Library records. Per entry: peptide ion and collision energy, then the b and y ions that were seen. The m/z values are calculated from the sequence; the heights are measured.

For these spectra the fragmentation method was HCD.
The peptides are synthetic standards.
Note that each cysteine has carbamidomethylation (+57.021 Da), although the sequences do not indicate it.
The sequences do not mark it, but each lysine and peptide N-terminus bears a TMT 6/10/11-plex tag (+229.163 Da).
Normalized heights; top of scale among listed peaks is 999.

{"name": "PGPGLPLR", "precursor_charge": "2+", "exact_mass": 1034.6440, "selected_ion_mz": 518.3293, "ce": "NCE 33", "masses": [175.12, 288.20, 326.71, 327.22, 384.24, 385.26, 498.34, 538.32, 555.36, 651.40, 652.41, 709.44, 748.46, 861.54], "heights": [999, 20, 20, 20, 220, 150, 20, 250, 20, 849, 380, 150, 50, 320], "assignment": ["y1", "y2", "y6^2", "b1", "b2", "y3", "y4", "b4", "y5", "b5", "y6", "y7", "b6", "b7"]}

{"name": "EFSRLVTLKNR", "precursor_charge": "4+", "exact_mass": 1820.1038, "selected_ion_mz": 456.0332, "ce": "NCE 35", "masses": [175.12, 359.21, 375.21, 380.26, 410.27, 430.78, 431.75, 480.31, 488.31, 506.28, 511.66, 531.81, 536.86, 549.67, 588.35, 593.31], "heights": [709, 509, 410, 160, 100, 839, 90, 999, 360, 370, 579, 420, 849, 769, 150, 200], "assignment": ["y1", "b1", "b4^2", "y4^2", "y8^3", "y5^2", "b5^2", "y6^2", "y10^3", "b2", "b9^3", "b7^2", "y7^2", "b10^3", "b8^2", "b3"]}

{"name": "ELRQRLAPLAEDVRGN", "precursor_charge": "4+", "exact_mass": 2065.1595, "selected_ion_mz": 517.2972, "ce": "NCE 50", "masses": [133.06, 190.08, 304.86, 314.70, 342.55, 346.18, 359.21, 366.23, 378.73, 398.58, 436.28, 445.25, 456.78, 459.96, 472.30, 502.97, 513.32, 548.84, 560.28, 597.37, 628.40, 653.91, 689.32, 689.43, 753.95, 756.46, 760.36, 811.46, 873.44, 970.50], "heights": [99, 62, 851, 296, 148, 136, 728, 123, 148, 345, 259, 999, 271, 25, 136, 25, 136, 49, 148, 62, 37, 49, 74, 12, 12, 49, 111, 12, 25, 12], "assignment": ["y1", "y2", "b5^3", "b3^2", "b6^3", "y3", "b1", "b7^3", "b4^2", "b8^3", "b9^3", "y4", "b5^2", "b10^3", "b2", "b11^3", "b6^2", "b7^2", "y5", "b8^2", "b3", "b9^2", "y6", "b10^2", "b11^2", "b4", "y7", "b12^2", "y8", "y9"]}

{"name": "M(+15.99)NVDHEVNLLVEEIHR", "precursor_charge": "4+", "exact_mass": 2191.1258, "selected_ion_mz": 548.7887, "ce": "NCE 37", "masses": [156.59, 175.12, 213.13, 312.18, 342.18, 391.71, 421.71, 425.26, 486.23, 491.25, 535.76, 554.30, 590.32, 592.78, 649.32, 683.35, 705.34, 705.87, 782.42, 842.40, 895.50, 971.45], "heights": [20, 150, 10, 90, 10, 20, 130, 130, 410, 20, 290, 190, 20, 999, 390, 420, 70, 40, 330, 30, 40, 10], "assignment": ["y2^2", "y1", "y3^2", "y2", "y5^2", "y6^2", "b5^2", "y3", "b6^2", "b2", "b7^2", "y4", "b3", "b8^2", "b9^2", "y5", "b4", "b10^2", "y6", "b5", "y7", "b6"]}

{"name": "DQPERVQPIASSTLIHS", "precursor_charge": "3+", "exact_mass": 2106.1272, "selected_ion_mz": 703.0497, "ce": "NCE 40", "masses": [106.05, 243.11, 345.20, 356.19, 428.23, 473.26, 541.79, 590.32, 646.86, 682.38, 699.35, 725.90, 769.42, 819.94, 876.48, 1082.58], "heights": [73, 999, 916, 52, 125, 260, 385, 156, 531, 541, 114, 541, 614, 687, 187, 83], "assignment": ["y1", "y2", "b1", "y3", "b5^2", "b2", "b7^2", "b8^2", "b9^2", "b10^2", "b4", "b11^2", "y14^2", "b13^2", "b14^2", "b7"]}

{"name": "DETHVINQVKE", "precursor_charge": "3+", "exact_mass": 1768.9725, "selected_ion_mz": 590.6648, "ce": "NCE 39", "masses": [148.06, 345.20, 356.68, 406.21, 462.75, 474.24, 505.32, 519.77, 575.29, 604.39, 712.35, 732.45, 811.41, 846.49, 959.57], "heights": [20, 150, 999, 170, 40, 260, 430, 50, 959, 170, 430, 100, 100, 210, 110], "assignment": ["y1", "b1", "b4^2", "b5^2", "b6^2", "b2", "y2", "b7^2", "b3", "y3", "b4", "y4", "b5", "y5", "y6"]}

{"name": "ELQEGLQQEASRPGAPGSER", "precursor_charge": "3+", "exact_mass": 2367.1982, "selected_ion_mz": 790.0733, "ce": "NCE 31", "masses": [770.38, 799.92, 820.41, 1005.50, 1097.55], "heights": [500, 500, 500, 500, 999], "assignment": ["y8", "b12^2", "y16^2", "y19^2", "b19^2"]}